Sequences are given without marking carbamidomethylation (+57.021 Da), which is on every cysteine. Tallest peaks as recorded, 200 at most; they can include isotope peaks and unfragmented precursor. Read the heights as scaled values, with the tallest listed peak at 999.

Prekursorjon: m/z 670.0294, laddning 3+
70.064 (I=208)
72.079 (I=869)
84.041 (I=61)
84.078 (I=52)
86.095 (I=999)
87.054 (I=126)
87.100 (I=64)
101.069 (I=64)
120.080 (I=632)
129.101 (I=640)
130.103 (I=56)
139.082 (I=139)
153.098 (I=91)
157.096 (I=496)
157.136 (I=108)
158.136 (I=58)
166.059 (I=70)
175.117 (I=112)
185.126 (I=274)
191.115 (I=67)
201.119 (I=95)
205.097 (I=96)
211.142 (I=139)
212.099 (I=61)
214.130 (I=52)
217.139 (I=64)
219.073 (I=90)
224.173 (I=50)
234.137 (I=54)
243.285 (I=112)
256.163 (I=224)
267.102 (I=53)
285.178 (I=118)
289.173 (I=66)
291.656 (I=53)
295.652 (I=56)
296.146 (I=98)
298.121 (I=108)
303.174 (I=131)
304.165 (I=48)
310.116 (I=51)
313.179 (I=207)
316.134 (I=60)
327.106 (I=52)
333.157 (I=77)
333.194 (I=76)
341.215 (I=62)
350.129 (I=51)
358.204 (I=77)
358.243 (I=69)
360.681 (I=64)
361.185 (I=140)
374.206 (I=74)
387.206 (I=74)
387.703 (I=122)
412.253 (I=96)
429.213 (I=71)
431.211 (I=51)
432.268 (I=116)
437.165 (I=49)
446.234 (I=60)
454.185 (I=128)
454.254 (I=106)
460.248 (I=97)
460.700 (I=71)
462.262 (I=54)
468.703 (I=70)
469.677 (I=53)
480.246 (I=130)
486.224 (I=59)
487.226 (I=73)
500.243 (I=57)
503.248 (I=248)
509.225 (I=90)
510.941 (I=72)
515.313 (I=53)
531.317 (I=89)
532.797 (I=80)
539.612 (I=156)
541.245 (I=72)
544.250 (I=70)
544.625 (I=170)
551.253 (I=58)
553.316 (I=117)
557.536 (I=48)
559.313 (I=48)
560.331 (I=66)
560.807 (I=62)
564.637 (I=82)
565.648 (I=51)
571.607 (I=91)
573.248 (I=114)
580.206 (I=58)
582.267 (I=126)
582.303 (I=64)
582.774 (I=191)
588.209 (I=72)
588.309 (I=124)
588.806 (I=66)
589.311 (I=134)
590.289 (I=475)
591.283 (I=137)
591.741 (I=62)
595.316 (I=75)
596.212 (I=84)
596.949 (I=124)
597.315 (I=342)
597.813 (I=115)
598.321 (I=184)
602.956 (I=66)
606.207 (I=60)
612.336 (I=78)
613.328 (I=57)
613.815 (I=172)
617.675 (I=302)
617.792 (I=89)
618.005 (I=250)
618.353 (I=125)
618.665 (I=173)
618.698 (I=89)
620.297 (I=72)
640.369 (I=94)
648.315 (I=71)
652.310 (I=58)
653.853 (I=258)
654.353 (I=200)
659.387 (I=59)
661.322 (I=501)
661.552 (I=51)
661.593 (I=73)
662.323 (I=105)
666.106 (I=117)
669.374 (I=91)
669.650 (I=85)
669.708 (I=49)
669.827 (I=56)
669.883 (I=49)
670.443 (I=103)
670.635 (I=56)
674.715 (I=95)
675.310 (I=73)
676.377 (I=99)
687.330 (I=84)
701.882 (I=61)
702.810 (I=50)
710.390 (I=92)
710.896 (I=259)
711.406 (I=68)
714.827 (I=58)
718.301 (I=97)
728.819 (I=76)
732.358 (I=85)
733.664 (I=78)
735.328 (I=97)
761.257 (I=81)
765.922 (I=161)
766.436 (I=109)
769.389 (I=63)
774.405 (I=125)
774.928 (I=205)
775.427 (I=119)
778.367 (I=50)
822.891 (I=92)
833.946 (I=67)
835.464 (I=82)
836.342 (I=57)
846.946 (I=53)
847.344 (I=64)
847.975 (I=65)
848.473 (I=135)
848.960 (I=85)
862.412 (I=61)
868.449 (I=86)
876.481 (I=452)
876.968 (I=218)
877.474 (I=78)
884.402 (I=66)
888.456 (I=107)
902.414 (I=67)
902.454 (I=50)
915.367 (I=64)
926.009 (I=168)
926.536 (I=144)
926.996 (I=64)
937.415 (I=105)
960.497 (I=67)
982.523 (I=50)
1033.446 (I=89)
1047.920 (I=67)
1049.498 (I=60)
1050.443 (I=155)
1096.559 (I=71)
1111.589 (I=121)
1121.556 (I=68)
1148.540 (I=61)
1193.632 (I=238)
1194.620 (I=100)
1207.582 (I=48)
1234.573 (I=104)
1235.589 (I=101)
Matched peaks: 486.224 = y4; 982.523 = y9; 1096.559 = y10 +N; 1193.632 = y11 +P; 597.315 = y11^2; 653.853 = y12^2 +L; 710.390 = y13^2 +L; 847.975 = y15^2 +FQ; 876.481 = y16^2 +G; 926.009 = y17^2 +V; 617.675 = y17^3; 157.096 = b2 +GV; 256.163 = b3 +V; 313.179 = b4 +G; 460.248 = b5 +F; 588.309 = b6 +Q; 454.254 = y8-H2O^2; 701.882 = y13-NH3^2; 765.922 = y14-NH3^2; 129.101 = a2; 304.165 = internal-VGF; 446.234 = internal-GFQL; 595.316 = internal-PNGNIV; 70.064 = immonium P; 72.079 = immonium V; 86.095 = immonium L/I; 87.054 = immonium N; 101.069 = immonium Q; 120.080 = immonium F; 130.103 = a2 M+1; 589.311 = b6 M+1; 597.813 = y11^2 M+1; 618.005 = y17^3 M+1; 654.353 = y12^2 M+1; 710.896 = y13^2 M+1; 848.473 = y15^2 M+1
Ranking:
* GVVGFQLLPNGNIVLHDSK via the M+1 peak (doubtful, 30%)

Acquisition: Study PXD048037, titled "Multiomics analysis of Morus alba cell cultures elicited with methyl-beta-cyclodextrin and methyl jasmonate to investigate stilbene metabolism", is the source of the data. This sample is of Morus alba origin. Conditions of this sample: material: suspension culture cells; extract: total protein, phenol extraction, tryptic digest. The protein sample was treated with trypsin for digestion. Instrument: 6550 iFunnel Q-TOF LC/MS, CID.